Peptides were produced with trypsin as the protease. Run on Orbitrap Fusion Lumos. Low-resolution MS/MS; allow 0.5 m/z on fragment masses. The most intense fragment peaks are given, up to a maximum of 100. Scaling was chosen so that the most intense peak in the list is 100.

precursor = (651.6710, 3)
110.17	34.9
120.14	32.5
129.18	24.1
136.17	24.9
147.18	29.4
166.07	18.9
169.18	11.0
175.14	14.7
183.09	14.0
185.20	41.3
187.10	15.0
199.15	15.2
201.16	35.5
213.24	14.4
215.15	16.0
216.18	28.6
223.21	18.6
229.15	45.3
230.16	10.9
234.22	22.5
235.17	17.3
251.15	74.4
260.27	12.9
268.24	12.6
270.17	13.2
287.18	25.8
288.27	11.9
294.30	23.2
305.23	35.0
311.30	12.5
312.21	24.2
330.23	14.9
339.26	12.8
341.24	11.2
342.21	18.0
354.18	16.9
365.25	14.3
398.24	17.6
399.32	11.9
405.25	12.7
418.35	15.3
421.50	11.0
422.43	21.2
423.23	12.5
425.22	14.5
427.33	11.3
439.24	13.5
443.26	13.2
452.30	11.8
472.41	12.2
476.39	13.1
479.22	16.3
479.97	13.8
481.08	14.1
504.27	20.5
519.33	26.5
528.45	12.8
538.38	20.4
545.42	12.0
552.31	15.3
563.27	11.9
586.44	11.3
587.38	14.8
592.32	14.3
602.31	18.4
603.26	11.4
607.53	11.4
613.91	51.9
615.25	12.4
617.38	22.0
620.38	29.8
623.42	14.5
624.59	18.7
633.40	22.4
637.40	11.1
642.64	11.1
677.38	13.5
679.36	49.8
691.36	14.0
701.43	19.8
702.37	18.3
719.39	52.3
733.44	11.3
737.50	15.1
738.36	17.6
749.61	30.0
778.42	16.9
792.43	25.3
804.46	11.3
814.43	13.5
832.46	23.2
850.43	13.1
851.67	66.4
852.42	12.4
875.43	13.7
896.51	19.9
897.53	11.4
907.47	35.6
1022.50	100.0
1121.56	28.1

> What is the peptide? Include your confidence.
* SQAYLGVLVDDLC(cam)TLGTK (confidence 0.99)

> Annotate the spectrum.
1022.50 y9; 719.39 b7; 679.36 y6; 907.47 y8; 305.23 y3; 620.38 b6; 147.18 y1; 216.18 b2; 1121.56 y10; 519.33 y5; 287.18 b3; 792.43 y7; 136.17 imm. Y; 832.46 b8; 701.43 b7-H2O; 602.31 b6-H2O; 418.35 y4; 814.43 b8-H2O; 270.17 b3-NH3; 563.27 b5